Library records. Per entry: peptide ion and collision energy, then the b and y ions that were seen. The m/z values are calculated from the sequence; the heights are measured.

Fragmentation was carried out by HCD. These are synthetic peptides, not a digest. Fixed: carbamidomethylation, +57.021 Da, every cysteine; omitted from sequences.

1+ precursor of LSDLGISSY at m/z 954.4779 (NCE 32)
182.081 20 y1
201.123 32 b2
269.113 24 y2
316.150 100 b3
356.145 16 y3
429.234 10 b4
469.229 2 y4
486.256 96 b5
526.251 2 y5
599.340 10 b6
639.335 1 y6
686.372 3 b7

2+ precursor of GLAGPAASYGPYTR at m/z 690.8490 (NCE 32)
171.113 35 b2
175.119 8 y1
242.150 13 b3
276.167 4 y2
299.171 10 b4
396.224 3 b5
467.261 5 b6
536.283 19 y4
538.298 3 b7
541.767 38 y10++
570.278 8 y11++
593.304 55 y5
605.796 1 y12++
625.330 1 b8
756.367 43 y6
843.400 100 y7
914.437 70 y8
985.474 30 y9
1082.526 50 y10
1139.548 29 y11
1210.585 13 y12

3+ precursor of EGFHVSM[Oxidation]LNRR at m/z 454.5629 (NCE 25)
175.119 7 y1
187.071 8 b2
334.140 3 b3
353.195 3 y5++
396.711 46 y6++
445.263 4 y3
446.245 100 y7++
471.199 7 b4
514.775 89 y8++
570.267 3 b5
588.309 18 y9++
594.285 8 b10++
616.819 18 y10++

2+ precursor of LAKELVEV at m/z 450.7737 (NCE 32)
118.086 100 y1
185.128 16 b2
247.129 7 y2
278.179 4 b5++
313.223 10 b3
442.266 39 b4
555.350 57 b5
654.419 50 b6
716.419 14 y6
783.461 14 b7
787.456 11 y7

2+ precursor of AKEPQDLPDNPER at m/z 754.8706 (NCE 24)
175.119 7 y1
200.139 26 b2
329.182 54 b3
401.214 8 y3
515.257 27 y4
554.293 3 b5
590.783 71 y10++
630.284 3 y5
655.305 18 y11++
669.320 20 b6
719.352 4 y12++
727.337 58 y6
782.404 18 b7
840.421 30 y7
955.448 13 y8
994.484 15 b9
1083.506 3 y9
1108.527 5 b10
1180.559 100 y10
1309.602 19 y11
1334.622 4 b12